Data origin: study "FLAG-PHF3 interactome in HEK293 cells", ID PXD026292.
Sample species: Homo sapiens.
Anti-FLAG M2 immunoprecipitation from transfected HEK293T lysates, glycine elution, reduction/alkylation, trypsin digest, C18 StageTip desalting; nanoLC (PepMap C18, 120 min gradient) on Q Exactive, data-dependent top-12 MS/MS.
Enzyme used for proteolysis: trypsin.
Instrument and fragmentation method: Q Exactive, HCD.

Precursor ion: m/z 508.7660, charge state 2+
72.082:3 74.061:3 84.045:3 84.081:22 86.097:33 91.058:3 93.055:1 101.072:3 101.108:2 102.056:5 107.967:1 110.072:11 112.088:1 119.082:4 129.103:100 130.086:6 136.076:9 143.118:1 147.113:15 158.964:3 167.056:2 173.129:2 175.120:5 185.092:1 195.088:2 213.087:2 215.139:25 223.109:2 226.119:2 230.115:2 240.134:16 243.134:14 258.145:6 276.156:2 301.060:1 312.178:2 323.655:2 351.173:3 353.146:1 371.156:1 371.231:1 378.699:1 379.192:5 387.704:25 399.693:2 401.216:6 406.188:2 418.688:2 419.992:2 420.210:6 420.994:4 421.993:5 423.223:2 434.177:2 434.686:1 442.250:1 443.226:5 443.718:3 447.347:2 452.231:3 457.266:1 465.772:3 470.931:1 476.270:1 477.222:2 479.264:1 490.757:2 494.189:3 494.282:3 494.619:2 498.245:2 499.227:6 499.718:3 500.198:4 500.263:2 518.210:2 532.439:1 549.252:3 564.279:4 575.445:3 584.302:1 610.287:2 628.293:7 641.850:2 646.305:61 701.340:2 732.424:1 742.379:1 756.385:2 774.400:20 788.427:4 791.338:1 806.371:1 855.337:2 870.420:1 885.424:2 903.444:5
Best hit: LEKPEGSEK (0.99)
Mods: none | Molecular formula: C43H73N11O17 | Theoretical neutral mass: 1015.5186 Da | Precursor mass error: -1.1 ppm | Explained intensity: 67% | Bond coverage: 7 of 8 | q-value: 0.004 | From protein: PHD finger protein 3 (PHF3, Q92576) | Protein positions: 1085-1093 | Species: Homo sapiens | Observed mass: 1015.517 Da
Annotation: y1 +K (147.113), y2 +E (276.156), y4 +GS (420.210), y5 +E (549.252), y6 +P (646.305), y6++ (323.655), y7 +K (774.400), y7++ (387.704), y8 +E (903.444), b2 +LE (243.134), b3 +K (371.231), b8 (870.420), y1-H2O (129.103), y1-NH3 (130.086), y2-H2O (258.145), y6-H2O (628.293), y7-H2O (756.385), y7-H2O++ (378.699), y7-NH3++ (379.192), y8-H2O (885.424), a2 (215.139), internal PEGS (371.156), internal PEGSE (500.198), immonium E-H2O (84.045), immonium K-NH3 (84.081), immonium L/I (86.097), immonium K (101.108), immonium E (102.056)